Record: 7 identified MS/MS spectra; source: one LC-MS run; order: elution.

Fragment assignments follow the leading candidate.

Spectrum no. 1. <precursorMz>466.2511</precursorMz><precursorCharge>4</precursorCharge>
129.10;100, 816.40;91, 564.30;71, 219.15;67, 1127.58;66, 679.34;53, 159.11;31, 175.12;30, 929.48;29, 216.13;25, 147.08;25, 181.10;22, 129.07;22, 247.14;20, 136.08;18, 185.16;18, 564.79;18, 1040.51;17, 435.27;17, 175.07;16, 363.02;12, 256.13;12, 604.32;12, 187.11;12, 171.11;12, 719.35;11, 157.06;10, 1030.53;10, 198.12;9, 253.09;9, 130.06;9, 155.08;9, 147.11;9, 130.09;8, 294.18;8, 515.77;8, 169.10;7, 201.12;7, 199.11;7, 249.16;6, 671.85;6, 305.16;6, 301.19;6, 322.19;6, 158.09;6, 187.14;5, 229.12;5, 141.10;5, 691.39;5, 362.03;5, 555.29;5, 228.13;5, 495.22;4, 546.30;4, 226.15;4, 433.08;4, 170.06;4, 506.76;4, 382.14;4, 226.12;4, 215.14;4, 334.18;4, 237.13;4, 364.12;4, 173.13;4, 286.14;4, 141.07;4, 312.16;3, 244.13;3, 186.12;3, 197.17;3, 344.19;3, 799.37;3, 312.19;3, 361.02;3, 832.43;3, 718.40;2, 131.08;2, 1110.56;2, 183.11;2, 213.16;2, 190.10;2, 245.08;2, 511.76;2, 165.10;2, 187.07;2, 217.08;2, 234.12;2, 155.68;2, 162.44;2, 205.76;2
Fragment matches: 147.08 [a2], 157.06 [b2-H2O], 158.09 [y1-NH3], 159.11 [internal SV-CO], 169.10 [internal SV-H2O], 171.11 [internal PT-CO], 175.07 [b2], 175.12 [y1], 181.10 [internal PT-H2O], 187.11 [internal SV], 187.14 [internal TL-CO], 198.12 [internal SK-H2O], 199.11 [internal PT], 215.14 [internal TL], 216.13 [internal SK], 217.08 [internal DE-CO], 219.15 [internal VF-CO], 226.15 [internal KP], 245.08 [internal DE], 247.14 [internal VF], 253.09 [internal HD], 256.13 [b3-H2O], 294.18 [internal PTL-H2O], 305.16 [y2-NH3], 312.19 [internal PTL], 322.19 [y2], 364.12 [internal HDE-H2O], 382.14 [internal HDE], 435.27 [y3], 495.22 [internal LHDE], 506.76 [y8-H2O^2+], 515.77 [y8^2+], 546.30 [y4-H2O], 555.29 [y9-H2O^2+], 671.85 [y11^2+], 679.34 [y5], 799.37 [y6-NH3], 816.40 [y6], 929.48 [y7], 1030.53 [y8], 1110.56 [y9-NH3], 1127.58 [y9]
First choice: SSVFVSKPTLHDEIFR
Est. probability: 99%
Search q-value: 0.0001; Neutral mass: 1860.975 Da

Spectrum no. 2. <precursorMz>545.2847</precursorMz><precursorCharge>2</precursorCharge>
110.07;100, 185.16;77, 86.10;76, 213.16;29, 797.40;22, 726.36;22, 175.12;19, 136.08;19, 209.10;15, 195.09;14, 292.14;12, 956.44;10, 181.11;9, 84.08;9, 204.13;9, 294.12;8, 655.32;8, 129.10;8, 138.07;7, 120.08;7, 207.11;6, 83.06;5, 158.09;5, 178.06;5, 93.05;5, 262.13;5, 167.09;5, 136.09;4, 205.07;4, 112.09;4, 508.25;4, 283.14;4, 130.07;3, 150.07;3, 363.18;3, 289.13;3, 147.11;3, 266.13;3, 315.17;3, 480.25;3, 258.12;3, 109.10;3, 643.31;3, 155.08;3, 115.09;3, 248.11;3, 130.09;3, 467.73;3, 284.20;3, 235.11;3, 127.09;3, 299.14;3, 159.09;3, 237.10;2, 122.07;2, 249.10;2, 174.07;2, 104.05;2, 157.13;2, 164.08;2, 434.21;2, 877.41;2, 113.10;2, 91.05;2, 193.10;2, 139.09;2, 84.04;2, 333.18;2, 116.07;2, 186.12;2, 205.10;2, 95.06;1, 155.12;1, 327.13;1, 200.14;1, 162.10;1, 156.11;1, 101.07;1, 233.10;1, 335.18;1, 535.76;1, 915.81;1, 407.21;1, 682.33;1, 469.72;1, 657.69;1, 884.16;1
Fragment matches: 84.04 [immonium E-H2O], 84.08 [immonium K-NH3], 86.10 [immonium L/I], 120.08 [immonium F], 129.10 [y1-H2O], 130.09 [y1-NH3], 136.08 [immonium Y], 147.11 [y1], 185.16 [a2], 186.12 [y2-H2O], 204.13 [y2], 213.16 [b2], 284.20 [b3], 315.17 [y3-H2O], 333.18 [y3], 480.25 [y4], 643.31 [y5], 877.41 [y7]
First choice: VLAYYFEGK
Est. probability: 99%
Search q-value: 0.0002; Neutral mass: 1088.555 Da

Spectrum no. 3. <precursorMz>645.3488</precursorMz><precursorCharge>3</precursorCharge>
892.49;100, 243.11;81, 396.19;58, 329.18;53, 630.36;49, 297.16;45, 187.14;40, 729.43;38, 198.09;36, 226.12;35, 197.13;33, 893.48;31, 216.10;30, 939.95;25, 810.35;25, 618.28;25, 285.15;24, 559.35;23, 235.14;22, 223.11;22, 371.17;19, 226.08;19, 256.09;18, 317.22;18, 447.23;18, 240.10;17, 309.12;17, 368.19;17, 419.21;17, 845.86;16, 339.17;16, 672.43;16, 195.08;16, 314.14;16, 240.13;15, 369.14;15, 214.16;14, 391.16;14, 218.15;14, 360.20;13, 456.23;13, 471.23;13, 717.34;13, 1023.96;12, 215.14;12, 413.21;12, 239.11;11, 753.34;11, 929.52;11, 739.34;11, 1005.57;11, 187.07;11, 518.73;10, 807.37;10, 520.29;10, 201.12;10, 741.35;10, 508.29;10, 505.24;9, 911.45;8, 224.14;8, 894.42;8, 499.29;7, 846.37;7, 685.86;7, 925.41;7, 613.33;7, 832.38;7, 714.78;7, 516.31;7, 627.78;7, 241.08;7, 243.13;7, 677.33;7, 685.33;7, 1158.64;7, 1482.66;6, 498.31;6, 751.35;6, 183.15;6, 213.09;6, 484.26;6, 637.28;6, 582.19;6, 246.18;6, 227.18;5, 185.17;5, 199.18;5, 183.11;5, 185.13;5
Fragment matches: 214.16 [a2], 224.14 [b2-H2O], 329.18 [internal NTI], 339.17 [b3-NH3], 371.17 [internal NQQ], 396.19 [b4-NH3], 413.21 [b4], 498.31 [y4-H2O], 505.24 [internal YVNQ], 508.29 [b5-H2O], 516.31 [y4], 613.33 [y5-NH3], 630.36 [y5], 729.43 [y6], 892.49 [y7], 911.45 [b9-H2O], 1005.57 [y8]
First choice: QINGLTSNTIYVNQQLK
Est. probability: 90%
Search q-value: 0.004; Neutral mass: 1933.025 Da

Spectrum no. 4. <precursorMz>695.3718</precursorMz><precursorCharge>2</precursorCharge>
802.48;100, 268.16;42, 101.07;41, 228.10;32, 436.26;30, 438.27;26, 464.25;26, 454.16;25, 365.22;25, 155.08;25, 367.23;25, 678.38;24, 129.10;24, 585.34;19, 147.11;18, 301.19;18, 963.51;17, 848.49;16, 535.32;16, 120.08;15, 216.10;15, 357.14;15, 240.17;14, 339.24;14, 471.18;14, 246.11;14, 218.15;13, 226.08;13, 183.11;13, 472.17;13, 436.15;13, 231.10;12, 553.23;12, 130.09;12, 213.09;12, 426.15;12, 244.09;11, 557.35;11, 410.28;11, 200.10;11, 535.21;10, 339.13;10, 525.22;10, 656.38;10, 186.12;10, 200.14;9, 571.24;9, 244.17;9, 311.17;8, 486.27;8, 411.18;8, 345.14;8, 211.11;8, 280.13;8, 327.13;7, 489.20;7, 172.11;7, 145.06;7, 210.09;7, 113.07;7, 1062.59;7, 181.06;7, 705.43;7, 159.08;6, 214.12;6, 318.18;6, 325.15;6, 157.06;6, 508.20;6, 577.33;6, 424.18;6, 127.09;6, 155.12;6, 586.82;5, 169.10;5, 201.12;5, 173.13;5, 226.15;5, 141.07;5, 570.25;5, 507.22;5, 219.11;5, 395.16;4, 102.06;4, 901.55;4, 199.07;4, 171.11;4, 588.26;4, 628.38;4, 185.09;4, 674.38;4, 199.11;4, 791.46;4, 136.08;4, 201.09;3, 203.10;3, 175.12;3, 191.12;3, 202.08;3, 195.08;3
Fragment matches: 102.06 [immonium E], 120.08 [immonium F], 129.10 [y1-H2O], 130.09 [y1-NH3], 145.06 [b2], 147.11 [y1], 200.14 [y2-H2O], 201.12 [y2-NH3], 218.15 [y2], 228.10 [b3-H2O], 246.11 [b3], 268.16 [internal PGI], 311.17 [internal NVP], 318.18 [internal VAF], 327.13 [internal TEN-H2O], 345.14 [internal TEN], 357.14 [b4-H2O], 365.22 [y3], 367.23 [internal VPGI], 436.26 [y4], 438.27 [internal PGIVA], 471.18 [b5-H2O], 472.17 [b5-NH3], 489.20 [b5], 535.32 [y5], 570.25 [b6-H2O], 571.24 [b6-NH3], 585.34 [internal PGIVAF], 588.26 [b6], 705.43 [y7], 802.48 [y8], 901.55 [y9]
First choice: SGTENVPGIVAFAK
Est. probability: 99%
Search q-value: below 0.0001; Neutral mass: 1388.729 Da
Another precursor seems to contribute: LSQVDGITIYGPK/2 at m/z 695.88, with 244.17 [y2], 301.19 [y3], 464.25 [y4], 577.33 [y5], 678.38 [y6], 791.46 [y7], 848.49 [y8], 963.51 [y9], 1062.59 [y10]

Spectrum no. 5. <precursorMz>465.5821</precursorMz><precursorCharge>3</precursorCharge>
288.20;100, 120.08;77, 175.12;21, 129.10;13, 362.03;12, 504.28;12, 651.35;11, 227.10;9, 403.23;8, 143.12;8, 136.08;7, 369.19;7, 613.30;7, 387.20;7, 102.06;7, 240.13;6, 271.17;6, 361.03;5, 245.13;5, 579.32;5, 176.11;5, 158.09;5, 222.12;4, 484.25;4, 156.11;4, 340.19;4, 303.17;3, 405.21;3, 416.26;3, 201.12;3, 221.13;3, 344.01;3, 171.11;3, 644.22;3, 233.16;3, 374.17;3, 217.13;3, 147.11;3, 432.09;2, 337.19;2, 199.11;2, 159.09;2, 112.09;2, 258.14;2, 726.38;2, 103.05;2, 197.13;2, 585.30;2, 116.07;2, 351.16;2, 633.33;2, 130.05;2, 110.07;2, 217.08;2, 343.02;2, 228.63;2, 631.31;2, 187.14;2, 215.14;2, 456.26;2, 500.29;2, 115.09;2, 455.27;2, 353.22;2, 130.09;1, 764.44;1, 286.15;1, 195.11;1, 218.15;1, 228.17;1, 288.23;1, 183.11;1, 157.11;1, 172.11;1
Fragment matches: 102.06 [a1], 112.09 [immonium R-NH3], 120.08 [immonium F], 157.11 [y1-H2O], 158.09 [y1-NH3], 175.12 [y1], 199.11 [internal PE-CO], 217.08 [internal TD], 217.13 [internal FP-CO], 227.10 [internal PE], 240.13 [b2-H2O], 245.13 [internal FP], 258.14 [b2], 271.17 [y2-NH3], 288.20 [y2], 340.19 [internal PEL], 374.17 [internal FPE], 387.20 [b3-H2O], 403.23 [y3], 405.21 [b3], 484.25 [b4-H2O], 504.28 [y4], 613.30 [b5-H2O], 631.31 [b5], 633.33 [y5-H2O], 651.35 [y5], 726.38 [b6-H2O], 764.44 [y6]
First choice: EKFPELFTDLR
Est. probability: 99%
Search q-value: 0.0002; Neutral mass: 1393.724 Da

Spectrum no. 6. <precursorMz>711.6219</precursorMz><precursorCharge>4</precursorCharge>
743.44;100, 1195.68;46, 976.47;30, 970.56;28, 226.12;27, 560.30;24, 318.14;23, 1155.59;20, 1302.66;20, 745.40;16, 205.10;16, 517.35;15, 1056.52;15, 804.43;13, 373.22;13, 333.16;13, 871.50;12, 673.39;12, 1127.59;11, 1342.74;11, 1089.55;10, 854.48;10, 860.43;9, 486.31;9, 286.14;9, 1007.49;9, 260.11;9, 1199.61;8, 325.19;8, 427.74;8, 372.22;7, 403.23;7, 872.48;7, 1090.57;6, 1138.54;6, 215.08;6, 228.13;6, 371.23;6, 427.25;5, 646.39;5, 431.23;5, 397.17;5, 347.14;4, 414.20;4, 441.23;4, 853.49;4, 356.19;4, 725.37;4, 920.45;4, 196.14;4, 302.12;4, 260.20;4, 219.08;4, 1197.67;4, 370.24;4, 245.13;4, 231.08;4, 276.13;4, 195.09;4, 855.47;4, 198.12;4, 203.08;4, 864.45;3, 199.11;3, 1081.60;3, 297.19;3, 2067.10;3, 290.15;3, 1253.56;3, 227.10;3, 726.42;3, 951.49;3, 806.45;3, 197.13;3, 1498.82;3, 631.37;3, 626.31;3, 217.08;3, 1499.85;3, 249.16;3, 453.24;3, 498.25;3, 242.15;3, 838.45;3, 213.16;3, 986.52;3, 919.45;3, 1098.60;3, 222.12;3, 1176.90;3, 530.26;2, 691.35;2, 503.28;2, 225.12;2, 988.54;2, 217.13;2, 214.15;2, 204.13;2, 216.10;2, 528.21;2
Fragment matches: 260.11 [b3], 318.14 [internal PGY], 325.19 [internal PQV], 347.14 [b4], 356.19 [internal QVQ], 372.22 [y6^2+], 427.25 [y7-H2O^2+], 427.74 [y7-NH3^2+], 431.23 [internal PGYI], 453.24 [internal PQVQ], 517.35 [y4], 646.39 [y5], 726.42 [y6-NH3], 743.44 [y6], 838.45 [y15-NH3^2+], 853.49 [y7-H2O], 854.48 [y7-NH3], 871.50 [y7], 970.56 [y8], 1081.60 [y9-NH3], 1195.68 [y10], 1342.74 [y11], 1498.82 [y13], 2067.10 [y18]
First choice: GMASPGYIFNLGHGVFPQVQPETLKR
Est. probability: 90%
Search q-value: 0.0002; Neutral mass: 2842.458 Da
Another precursor seems to contribute: GFQLGDMIGDQLK/2 at m/z 711.36, with 205.10 [b2], 260.20 [y2], 333.16 [b3], 503.28 [y4], 560.30 [y5], 673.39 [y6], 804.43 [y7], 919.45 [y8], 976.47 [y9]

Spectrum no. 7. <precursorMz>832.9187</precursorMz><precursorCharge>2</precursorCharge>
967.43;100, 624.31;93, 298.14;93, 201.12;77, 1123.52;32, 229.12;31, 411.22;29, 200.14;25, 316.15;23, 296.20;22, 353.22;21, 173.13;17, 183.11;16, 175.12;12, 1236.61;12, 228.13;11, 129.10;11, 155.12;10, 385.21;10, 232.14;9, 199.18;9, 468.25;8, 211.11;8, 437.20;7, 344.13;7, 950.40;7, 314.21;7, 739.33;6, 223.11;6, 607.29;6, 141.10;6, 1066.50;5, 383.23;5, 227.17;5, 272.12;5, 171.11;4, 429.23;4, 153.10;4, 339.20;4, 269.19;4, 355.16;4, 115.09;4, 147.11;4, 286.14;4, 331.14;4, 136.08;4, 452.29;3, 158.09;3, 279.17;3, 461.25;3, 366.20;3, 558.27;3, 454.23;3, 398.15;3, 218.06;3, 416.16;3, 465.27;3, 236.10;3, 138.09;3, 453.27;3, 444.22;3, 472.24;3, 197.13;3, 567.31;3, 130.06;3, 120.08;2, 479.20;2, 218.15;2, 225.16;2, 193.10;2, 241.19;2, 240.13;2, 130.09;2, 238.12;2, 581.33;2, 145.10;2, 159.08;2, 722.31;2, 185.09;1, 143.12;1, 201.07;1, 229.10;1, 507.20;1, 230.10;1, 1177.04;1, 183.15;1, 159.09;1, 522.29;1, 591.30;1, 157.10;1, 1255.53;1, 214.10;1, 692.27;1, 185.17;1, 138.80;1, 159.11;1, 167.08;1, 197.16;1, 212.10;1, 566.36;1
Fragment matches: 129.10 [internal GV-CO], 136.08 [immonium Y], 143.12 [internal IG-CO], 157.10 [internal GV], 158.09 [y1-NH3], 171.11 [internal IG], 175.12 [y1], 197.13 [internal VP], 199.18 [internal II-CO], 201.12 [a2], 211.11 [b2-H2O], 227.17 [internal II], 229.10 [internal PM], 229.12 [b2], 296.20 [internal ISI-H2O], 298.14 [b3-H2O], 314.21 [internal ISI], 316.15 [b3], 344.13 [internal PMD], 411.22 [b4-H2O], 429.23 [b4], 444.22 [y4-NH3], 461.25 [y4], 581.33 [b6-H2O], 607.29 [y5-NH3], 624.31 [y5], 692.27 [internal PMDYGQ], 722.31 [y6-NH3], 739.33 [y6], 950.40 [y8-NH3], 967.43 [y8], 1066.50 [y9], 1123.52 [y10], 1236.61 [y11]
First choice: DISIIGVPMDYGQTR
Est. probability: 99%
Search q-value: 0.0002; Neutral mass: 1663.823 Da

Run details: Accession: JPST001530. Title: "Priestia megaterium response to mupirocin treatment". The sample analysed here came from Priestia megaterium NBRC 15308 = ATCC 14581. The sample: strain: NBRC 15308 (ATCC 14581). enzyme=trypsin. The mass spectrometer used for acquisition was Q Exactive.